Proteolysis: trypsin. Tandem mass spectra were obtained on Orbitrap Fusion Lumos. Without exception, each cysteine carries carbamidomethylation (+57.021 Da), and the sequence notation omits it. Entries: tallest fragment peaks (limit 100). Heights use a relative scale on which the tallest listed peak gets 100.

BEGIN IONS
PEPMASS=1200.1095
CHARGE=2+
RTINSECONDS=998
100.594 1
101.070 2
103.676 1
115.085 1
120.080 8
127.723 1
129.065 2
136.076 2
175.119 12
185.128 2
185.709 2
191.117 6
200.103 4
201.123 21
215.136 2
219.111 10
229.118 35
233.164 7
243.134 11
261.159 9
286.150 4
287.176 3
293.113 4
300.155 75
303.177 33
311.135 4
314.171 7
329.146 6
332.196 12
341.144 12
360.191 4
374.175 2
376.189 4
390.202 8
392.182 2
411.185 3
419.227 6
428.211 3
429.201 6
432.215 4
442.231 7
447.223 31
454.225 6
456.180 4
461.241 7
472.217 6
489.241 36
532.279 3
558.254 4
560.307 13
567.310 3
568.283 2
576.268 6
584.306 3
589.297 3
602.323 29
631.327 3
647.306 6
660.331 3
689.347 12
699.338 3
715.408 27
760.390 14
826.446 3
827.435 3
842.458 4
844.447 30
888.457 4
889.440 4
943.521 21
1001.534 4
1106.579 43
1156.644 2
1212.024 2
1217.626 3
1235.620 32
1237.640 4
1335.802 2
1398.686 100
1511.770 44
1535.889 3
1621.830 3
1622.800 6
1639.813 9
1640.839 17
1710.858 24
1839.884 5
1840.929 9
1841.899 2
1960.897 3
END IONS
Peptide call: DIAFLEAQIYEYVEILGEQR
Confidence: confident
Chemical formula: C110H167N25O35; Monoisotopic mass: 2398.2056 Da; Share of listed intensity explained: 84%
Peak assignments: y11 1398.686 | b3 300.155 | y12 1511.770 | y9 1106.579 | y4 489.241 | b2 229.118 | y2 303.177 | y10 1235.620 | b4 447.223 | y7 844.447 | y5 602.323 | y6 715.408 | y14 1710.858 | y8 943.521 | a2 201.123 | b7 760.390 | b5 560.307 | y1 175.119 | internal-IAF 332.196 | b6 689.347 | internal-LE 243.134 | internal-AF 219.111 | y13 1639.813 | internal-FL 261.159 | internal-FLE 390.202 | imm. F 120.080 | internal-LEAQ 442.231 | internal-LEA 314.171 | internal-FL-CO 233.164 | internal-AFLE 461.241 | internal-EAQ 329.146 | y13-NH3 1622.800 | internal-AF-CO 191.117 | a4 419.227 | y4-NH3 472.217 | y3 432.215 | y2-NH3 286.150 | internal-AQ 200.103 | internal-EAQ-H2O 311.135 | b9 1001.534 | internal-YE 293.113 | internal-LGEQ 428.211 | y7-H2O 826.446 | y13-H2O 1621.830 | y10-H2O 1217.626 | y5-H2O 584.306 | internal-EYV 392.182 | imm. Q 101.070 | internal-IA 185.128 | imm. Y 136.076